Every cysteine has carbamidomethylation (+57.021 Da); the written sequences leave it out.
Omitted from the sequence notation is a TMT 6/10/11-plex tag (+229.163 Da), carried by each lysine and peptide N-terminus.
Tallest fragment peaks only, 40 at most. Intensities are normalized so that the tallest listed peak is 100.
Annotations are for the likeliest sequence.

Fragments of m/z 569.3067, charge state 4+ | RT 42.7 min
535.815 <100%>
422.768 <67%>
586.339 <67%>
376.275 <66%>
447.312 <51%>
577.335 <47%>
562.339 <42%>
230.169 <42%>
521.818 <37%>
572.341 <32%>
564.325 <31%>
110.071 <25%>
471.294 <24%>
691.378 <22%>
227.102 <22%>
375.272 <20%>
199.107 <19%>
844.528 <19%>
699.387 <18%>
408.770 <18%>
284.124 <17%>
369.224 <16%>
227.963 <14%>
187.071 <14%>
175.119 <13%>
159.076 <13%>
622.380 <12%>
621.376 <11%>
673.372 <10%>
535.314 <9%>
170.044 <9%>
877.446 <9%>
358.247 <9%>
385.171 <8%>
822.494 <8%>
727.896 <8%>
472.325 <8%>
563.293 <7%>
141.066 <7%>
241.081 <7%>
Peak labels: 376.275 (y1 +K), 447.312 (y2 +A), 562.339 (y3 +D), 691.378 (y4 +E), 877.446 (y6 +GE), 358.247 (b3^2 +KAG), 844.528 (b4 +E), 422.768 (b4^2), 471.294 (b5^2 +P), 535.815 (b6^2 +E), 586.339 (b7^2 +T), 699.387 (b9^2 +PE), 727.896 (b10^2 +G), 673.372 (y4-H2O), 577.335 (b7-H2O^2), 159.076 (internal GE-CO), 187.071 (internal GE), 199.107 (internal TP), 227.102 (internal EP), 284.124 (internal GEP), 385.171 (internal TPEG), 230.169 (whole tag)
Assignment: KAGEPETPEGEEDAK
Confidence: very high
Modifications: only the fixed ones
Molecular formula: C89[13C]12H163N20[15N]3O35
Monoisotopic mass: 2273.1996 Da
Precursor error: -0.8 ppm
Intensity explained: 71%
Bond coverage: 11 of 14
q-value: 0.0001

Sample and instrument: Species of origin: Drosophila melanogaster. Sample conditions: material: embryos; time: 18-24 h after egg laying; extract: anti-HA immunoprecipitation; mixed conditions: BRWD3-HA IP and Oregon-R control IP, 3 replicates each. For digestion, trypsin was used. Spectra from Orbitrap Fusion, fragmentation method HCD.